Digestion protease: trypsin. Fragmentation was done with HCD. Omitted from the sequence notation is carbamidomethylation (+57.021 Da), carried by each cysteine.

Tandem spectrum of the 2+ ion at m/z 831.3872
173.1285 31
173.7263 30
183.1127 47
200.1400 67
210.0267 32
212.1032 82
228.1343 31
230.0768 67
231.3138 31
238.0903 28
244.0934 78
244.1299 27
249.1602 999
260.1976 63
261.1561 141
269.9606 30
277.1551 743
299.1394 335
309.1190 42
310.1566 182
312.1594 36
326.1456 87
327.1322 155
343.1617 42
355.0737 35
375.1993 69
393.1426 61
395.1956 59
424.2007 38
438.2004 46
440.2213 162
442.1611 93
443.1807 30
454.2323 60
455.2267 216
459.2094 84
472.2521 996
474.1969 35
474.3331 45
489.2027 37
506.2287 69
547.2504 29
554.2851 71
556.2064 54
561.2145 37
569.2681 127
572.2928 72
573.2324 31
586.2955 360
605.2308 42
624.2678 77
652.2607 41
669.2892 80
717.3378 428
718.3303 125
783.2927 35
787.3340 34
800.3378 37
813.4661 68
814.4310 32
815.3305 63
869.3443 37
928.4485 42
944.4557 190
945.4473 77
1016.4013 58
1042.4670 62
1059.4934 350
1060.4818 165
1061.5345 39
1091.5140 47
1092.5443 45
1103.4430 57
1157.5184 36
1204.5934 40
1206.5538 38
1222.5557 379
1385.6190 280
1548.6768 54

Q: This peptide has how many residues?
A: Residues: 13.

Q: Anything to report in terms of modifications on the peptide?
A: No modifications to list.

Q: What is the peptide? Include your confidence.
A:
- IYYYDNIMNPNNK, near certain

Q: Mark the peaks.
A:
m/z 200.1400: int NI-CO
m/z 212.1032: int NP
m/z 228.1343: int NI
m/z 230.0768: int DN
m/z 244.1299: y2-NH3
m/z 249.1602: a2
m/z 261.1561: y2
m/z 277.1551: b2
m/z 299.1394: int YY-CO
m/z 326.1456: int NPN
m/z 327.1322: int YY
m/z 343.1617: int DNI
m/z 375.1993: y3
m/z 393.1426: int YDN
m/z 440.2213: b3
m/z 442.1611: int YYD
m/z 455.2267: y4-NH3
m/z 472.2521: y4
m/z 506.2287: int YDNI
m/z 556.2064: int YYDN
m/z 569.2681: y5-NH3
m/z 586.2955: y5
m/z 717.3378: y6
m/z 815.3305: b6-NH3
m/z 944.4557: y8
m/z 1042.4670: y9-NH3
m/z 1059.4934: y9
m/z 1222.5557: y10
m/z 1385.6190: y11
m/z 1548.6768: y12

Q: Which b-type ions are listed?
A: b2 and b3.

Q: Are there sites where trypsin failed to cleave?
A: No missed cleavages.

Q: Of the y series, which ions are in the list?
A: y2, y3, y4, y5, y6, y8, y9, y10, y11 and y12.

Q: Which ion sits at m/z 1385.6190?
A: m/z 1385.6190 corresponds to y11, i.e. the last 11 residues (YYDNIMNPNNK), charge 1+.